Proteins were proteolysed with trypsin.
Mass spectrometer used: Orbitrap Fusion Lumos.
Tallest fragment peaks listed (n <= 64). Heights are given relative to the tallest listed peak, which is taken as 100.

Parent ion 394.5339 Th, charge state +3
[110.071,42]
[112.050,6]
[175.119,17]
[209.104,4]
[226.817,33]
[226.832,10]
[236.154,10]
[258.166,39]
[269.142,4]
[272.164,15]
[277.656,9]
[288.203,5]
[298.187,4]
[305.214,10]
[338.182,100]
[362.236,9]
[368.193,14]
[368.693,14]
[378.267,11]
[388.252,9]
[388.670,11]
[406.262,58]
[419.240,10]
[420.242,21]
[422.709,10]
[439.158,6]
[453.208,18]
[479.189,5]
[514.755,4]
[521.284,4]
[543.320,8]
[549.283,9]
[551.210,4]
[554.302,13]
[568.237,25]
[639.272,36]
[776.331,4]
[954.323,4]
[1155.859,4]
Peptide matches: {"[+304.2071]-THAN[+0.9840]DYR": 0.99}
Cleavages seen: 6 of 6 | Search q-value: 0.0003 | Observed mass: 1180.580 Da
Assigned peaks:
110.07 immonium H
175.12 y1
209.10 internal-HA
272.16 b2²⁺
305.21 whole tag
338.18 y2
378.27 a1
388.67 y6²⁺
406.26 b1
422.71 b5²⁺
439.16 internal-HAN[+0.9840]D
453.21 y3
543.32 b2
551.21 y4-NH3
568.24 y4
639.27 y5
776.33 y6